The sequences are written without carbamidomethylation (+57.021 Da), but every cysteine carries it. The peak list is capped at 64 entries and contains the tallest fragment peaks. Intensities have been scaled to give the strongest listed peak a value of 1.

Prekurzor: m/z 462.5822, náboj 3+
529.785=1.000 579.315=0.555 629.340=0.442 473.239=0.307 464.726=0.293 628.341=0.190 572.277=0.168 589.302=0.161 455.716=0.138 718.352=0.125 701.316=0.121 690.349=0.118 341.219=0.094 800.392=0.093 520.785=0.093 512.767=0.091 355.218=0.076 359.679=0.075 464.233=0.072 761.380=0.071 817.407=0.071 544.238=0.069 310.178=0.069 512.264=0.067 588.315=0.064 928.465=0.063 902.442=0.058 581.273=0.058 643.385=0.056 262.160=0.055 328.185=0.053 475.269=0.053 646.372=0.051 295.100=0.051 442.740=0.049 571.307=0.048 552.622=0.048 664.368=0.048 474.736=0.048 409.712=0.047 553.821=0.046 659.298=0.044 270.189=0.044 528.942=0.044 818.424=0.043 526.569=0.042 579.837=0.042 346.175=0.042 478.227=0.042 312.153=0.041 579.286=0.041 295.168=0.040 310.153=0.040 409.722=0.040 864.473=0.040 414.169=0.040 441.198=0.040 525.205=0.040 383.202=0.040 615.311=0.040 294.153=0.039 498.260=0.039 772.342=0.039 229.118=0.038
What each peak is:
ion	m/z
y4	589.302
y5	718.352
y5^2	359.679
y6	817.407
y7^2	473.239
y8^2	529.785
y9^2	579.315
b2	229.118
b3	328.185
y4-NH3	572.277
y5-NH3	701.316
y6-NH3	800.392
y7-NH3	928.465
y7-H2O^2	464.233
y7-NH3^2	464.726
y8-H2O^2	520.785
b3-H2O	310.178
internal-VLQ	341.219
internal-EEER	544.238
Putative peptide: EVVLQVEEERR
Posterior probability: 0.99
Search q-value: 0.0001
Source protein: Myosin-14 (MYH14, Q7Z406)
Position in protein: 1870-1880
Protein's organism: Homo sapiens
Residues whose order the peaks leave open: E1-V2, E8-R11

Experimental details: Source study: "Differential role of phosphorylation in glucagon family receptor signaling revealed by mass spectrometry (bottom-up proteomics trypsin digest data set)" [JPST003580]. This sample is of Homo sapiens origin. The proteins were cleaved with trypsin.